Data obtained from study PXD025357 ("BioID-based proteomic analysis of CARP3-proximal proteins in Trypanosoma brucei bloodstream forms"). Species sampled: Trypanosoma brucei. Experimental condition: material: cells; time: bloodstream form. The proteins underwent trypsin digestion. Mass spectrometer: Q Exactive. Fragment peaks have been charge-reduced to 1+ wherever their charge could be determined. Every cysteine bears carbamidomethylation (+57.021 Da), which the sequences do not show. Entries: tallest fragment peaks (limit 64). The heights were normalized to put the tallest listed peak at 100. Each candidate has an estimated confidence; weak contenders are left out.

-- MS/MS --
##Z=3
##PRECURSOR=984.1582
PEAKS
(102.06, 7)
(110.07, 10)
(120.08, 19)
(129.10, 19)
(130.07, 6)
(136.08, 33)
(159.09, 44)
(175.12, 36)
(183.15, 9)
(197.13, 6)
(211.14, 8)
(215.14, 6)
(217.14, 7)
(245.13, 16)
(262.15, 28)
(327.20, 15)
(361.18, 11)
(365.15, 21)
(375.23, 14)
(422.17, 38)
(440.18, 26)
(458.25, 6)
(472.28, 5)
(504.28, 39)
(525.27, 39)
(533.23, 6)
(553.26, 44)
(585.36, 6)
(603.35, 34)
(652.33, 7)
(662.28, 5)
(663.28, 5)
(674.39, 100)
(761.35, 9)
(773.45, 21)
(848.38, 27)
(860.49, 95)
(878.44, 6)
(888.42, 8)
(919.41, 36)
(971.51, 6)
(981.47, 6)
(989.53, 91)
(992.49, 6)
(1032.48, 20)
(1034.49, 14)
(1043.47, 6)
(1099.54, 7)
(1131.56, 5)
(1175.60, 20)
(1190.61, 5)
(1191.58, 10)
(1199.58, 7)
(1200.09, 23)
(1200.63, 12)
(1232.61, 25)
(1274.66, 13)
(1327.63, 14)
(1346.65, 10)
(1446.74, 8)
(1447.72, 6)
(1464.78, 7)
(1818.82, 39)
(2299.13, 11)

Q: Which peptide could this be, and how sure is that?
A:
  [Gln->pyro-Glu]-QSPSGIVTLTHGLGDSANGWESVAVELSR, probability 0.99

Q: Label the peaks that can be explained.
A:
674.39 → y6
860.49 → y8
989.53 → y9
553.26 → b6
159.09 → immonium W
504.28 → y4
525.27 → a6
422.17 → b5-H2O
175.12 → y1
603.35 → y5
262.15 → y2
440.18 → b5
1232.61 → y11
773.45 → y7
365.15 → b4-H2O
1175.60 → y10
245.13 → y2-NH3
375.23 → y3
1034.49 → y20-NH3^2
1274.66 → b13
2299.13 → y22
1346.65 → y12
110.07 → immonium H
888.42 → b19^2
1446.74 → b15
1099.54 → y21^2
102.06 → immonium E
652.33 → b7
981.47 → b20^2
215.14 → internal TL
992.49 → y19^2
971.51 → y9-H2O
197.13 → internal TL-H2O
1190.61 → y23-H2O^2

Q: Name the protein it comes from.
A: Lysophospholipase, putative (Tb08.11J15.160, D6XM23), residues 65 to 93.